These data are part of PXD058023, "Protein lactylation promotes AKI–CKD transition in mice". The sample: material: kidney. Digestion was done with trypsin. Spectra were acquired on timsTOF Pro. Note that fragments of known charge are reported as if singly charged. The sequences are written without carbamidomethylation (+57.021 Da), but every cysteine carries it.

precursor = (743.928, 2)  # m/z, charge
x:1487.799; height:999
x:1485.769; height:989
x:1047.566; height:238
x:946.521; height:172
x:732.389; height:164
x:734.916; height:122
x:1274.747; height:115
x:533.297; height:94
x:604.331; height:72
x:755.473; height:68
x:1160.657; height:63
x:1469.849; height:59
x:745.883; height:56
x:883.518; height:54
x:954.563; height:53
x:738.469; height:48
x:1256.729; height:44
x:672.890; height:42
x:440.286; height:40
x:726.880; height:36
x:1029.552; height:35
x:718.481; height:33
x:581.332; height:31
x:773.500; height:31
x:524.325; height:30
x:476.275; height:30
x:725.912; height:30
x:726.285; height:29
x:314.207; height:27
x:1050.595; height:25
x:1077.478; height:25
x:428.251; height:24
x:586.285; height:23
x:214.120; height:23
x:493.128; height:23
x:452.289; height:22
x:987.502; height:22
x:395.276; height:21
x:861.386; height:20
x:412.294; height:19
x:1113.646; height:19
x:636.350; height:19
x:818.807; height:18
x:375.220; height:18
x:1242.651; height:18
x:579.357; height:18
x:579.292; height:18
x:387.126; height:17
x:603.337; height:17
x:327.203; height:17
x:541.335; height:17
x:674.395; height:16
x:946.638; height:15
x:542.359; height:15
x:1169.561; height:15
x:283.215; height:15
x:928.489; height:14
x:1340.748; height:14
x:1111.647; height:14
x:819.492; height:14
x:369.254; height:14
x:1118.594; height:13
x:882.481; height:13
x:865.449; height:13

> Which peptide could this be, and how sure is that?
AAALLTK(hib)QAGTEVK
Confidence: 0.90
Other possibilities: none

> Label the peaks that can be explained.
1047.566 -> y9+, 946.521 -> y8+, 732.389 -> y7+, 734.916 -> precursor-H2O++, 533.297 -> y5+, 604.331 -> y6+, 755.473 -> b7+, 1160.657 -> y10+, 883.518 -> b8+, 954.563 -> b9+, 1256.729 -> y11-NH3+, 672.890 -> y12++, 440.286 -> b5+, 1029.552 -> y9-H2O+, 476.275 -> y4+, 214.120 -> b3+, 412.294 -> a5+, 375.220 -> y3+, 327.203 -> b4+, 541.335 -> b6+, 542.359 -> int(LLTK(hib)), 1340.748 -> b13+

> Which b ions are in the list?
b3, b4, b5, b6, b7, b8, b9 and b13.

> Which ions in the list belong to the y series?
y3, y4, y5, y6, y7, y8, y9, y10 and y12.

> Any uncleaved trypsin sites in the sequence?
None present.